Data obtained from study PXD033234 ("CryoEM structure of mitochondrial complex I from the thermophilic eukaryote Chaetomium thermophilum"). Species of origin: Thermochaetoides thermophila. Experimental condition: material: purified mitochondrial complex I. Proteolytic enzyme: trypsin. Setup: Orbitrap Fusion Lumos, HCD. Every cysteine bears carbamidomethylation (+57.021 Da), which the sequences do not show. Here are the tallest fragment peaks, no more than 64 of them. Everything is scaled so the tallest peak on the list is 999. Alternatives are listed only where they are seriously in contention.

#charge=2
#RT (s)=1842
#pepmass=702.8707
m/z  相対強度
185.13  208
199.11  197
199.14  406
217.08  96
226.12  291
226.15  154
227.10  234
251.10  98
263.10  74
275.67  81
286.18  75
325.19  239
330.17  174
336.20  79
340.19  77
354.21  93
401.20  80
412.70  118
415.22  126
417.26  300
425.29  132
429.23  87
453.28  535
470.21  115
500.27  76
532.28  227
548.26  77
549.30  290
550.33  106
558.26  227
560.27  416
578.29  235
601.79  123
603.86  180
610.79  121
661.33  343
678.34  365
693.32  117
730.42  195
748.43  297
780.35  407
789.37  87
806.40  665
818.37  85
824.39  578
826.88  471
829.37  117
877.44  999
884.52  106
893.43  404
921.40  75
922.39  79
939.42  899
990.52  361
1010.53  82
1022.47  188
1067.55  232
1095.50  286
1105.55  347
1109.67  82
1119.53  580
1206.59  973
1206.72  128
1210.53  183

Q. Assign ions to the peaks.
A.
199.14  b2
330.17  internal-TDL
401.20  internal-TDLA
415.22  b4
429.23  internal-VTDL
549.30  y5
678.34  y6
789.37  y7-NH3
806.40  y7
877.44  y8
990.52  y9
1105.55  y10
1206.59  y11

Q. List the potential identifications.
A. VVTDLAQESSTVR (high)
Further peaks fit a co-eluting peptide: KPQVPPTFDGVDYEDNKR, 3+, precursor 702.35. Ions: b2 226.15, b3 354.21, y3 417.26, b4 453.28, y4 532.28, b5 550.33, y5 661.33, b7 748.43, y6 824.39, y7 939.42, b9 1010.53, b10 1067.55, y9 1095.50, y10 1210.53